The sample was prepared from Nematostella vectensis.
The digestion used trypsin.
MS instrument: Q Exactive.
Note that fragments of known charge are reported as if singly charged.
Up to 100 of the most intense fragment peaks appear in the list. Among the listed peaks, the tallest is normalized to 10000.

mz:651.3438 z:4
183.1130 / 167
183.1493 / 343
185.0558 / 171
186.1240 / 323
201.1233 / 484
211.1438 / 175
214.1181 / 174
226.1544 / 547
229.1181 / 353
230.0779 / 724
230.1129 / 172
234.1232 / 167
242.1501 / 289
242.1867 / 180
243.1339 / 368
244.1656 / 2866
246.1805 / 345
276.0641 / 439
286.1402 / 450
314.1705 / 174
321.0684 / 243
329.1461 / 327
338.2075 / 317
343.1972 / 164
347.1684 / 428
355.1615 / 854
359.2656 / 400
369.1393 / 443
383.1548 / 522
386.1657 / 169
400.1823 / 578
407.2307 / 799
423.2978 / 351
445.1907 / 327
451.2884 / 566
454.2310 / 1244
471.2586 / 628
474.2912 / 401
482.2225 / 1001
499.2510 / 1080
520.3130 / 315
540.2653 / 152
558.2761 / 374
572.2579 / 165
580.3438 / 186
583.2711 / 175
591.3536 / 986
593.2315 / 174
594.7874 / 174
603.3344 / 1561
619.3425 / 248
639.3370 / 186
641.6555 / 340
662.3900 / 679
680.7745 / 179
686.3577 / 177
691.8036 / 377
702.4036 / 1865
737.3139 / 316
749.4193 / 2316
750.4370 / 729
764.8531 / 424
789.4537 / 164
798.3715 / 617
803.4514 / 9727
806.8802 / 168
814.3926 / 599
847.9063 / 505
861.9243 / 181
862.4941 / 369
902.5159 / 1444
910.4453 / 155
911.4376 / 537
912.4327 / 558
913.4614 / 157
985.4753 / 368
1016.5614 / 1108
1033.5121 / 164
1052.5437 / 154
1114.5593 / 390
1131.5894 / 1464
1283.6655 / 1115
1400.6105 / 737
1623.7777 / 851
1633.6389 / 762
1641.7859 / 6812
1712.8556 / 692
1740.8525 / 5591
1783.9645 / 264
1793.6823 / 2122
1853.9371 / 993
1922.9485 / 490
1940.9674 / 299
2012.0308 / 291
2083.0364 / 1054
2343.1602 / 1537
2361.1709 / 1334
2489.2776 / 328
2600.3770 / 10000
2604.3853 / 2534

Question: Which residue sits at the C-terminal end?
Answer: Lysine (K).

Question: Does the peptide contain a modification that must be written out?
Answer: None to report.

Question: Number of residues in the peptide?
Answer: Residues: 23.

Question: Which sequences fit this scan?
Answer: LKEEFGDHSIRDVDVLSAALYPK
Estimated probability: 0.99

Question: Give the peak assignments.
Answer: 226.1544: y2-H2O, 230.1129: internal SAA, 242.1867: b2, 244.1656: y2, 314.1705: internal VDV, 343.1972: internal LSAA, 407.2307: y3, 520.3130: y4, 591.3536: y5, 662.3900: y6, 686.3577: b6-H2O, 749.4193: y7, 861.9243: b15-H2O^2, 862.4941: y8, 1033.5121: b19-NH3^2, 1623.7777: b14-H2O, 1641.7859: b14, 1712.8556: a15, 1740.8525: b15, 1783.9645: y16, 1853.9371: b16, 1922.9485: b17-H2O, 1940.9674: b17, 2012.0308: b18, 2083.0364: b19, 2343.1602: y21-H2O, 2361.1709: y21, 2489.2776: y22

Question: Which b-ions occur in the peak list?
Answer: b2, b14, b15, b16, b17, b18 and b19.